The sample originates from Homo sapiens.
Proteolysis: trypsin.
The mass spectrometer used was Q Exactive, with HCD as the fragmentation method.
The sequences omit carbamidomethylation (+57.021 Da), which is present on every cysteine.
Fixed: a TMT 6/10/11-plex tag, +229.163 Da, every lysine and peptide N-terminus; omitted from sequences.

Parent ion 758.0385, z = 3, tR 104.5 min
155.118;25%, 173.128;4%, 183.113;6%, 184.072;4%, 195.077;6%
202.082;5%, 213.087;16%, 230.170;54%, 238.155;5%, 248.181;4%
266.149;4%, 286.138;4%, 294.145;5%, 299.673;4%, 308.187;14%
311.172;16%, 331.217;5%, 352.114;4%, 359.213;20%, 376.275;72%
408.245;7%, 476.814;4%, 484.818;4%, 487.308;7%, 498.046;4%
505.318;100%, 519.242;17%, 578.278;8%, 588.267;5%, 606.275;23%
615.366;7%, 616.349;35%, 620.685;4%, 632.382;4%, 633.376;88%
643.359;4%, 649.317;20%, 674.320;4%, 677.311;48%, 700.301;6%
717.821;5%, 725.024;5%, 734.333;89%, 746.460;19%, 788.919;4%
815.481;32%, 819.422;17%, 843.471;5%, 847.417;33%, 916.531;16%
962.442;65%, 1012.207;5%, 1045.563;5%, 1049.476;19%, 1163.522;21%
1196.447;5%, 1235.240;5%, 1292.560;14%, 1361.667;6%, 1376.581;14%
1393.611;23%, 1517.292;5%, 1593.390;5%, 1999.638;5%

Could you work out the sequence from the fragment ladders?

The precursor at m/z 758.0385 with charge 3+ has a neutral mass of 2271.094 Da.

y ladder as read from the C-terminus, with water plus a proton (19.018) as the base:
y1 376.275: +357.257 = K(+229.16)
y2 505.318: +129.043 = E
y3 633.376: +128.058 = Q
y4 746.460: +113.084 = L/I
From the last y ion up to MH+: 1525.64 = residues not identified by this step

From the N-terminus, the b series, with one proton (1.007) as its origin:
b1 359.213: +358.206 = E with the terminal +229.16
b2 519.242: +160.029 = C(+57.02)
b3 606.275: +87.033 = S
b4 677.311: +71.036 = A
b5 734.333: +57.022 = G
b6 847.417: +113.084 = L/I
b7 962.442: +115.025 = D
b8 1049.476: +87.034 = S
b9 1163.522: +114.046 = N
b10 1292.560: +129.038 = E

Between the cleavages of b 1292.560 and y 746.460, by the precursor mass: 234.09 = a gap consistent with A + Y, or F + S

Together the steps give ECSAGLDSNE<234.09>LQEK, with each open stretch written as its mass. L stands for leucine or isoleucine, which have the same mass.

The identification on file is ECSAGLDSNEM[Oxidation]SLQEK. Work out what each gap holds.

M[Oxidation]S accounts for the 234.09 gap (calc. 234.067).
Its calculated mass is 2271.076 Da, and the precursor gives 2271.094.

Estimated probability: 0.90
Assignments: 505.318 y2 | 734.333 b5 | 633.376 y3 | 376.275 y1 | 962.442 b7 | 230.170 cleaved tag | 677.311 b4 | 616.349 y3-NH3 | 847.417 b6 | 815.481 y5-H2O | 606.275 b3 | 1163.522 b9 | 359.213 b1 | 649.317 a4 | 1049.476 b8 | 746.460 y4 | 819.422 a6 | 519.242 b2 | 916.531 y6-CH4SO | 308.187 y3-H2O^2+ | 1292.560 b10 | 578.278 a3 | 408.245 y5-H2O^2+ | 615.366 y3-H2O | 487.308 y2-H2O | 1361.667 y10-CH4SO | 202.082 internal SN | 588.267 b3-H2O | 331.217 a1 | 286.138 internal GLD | 184.072 internal SN-H2O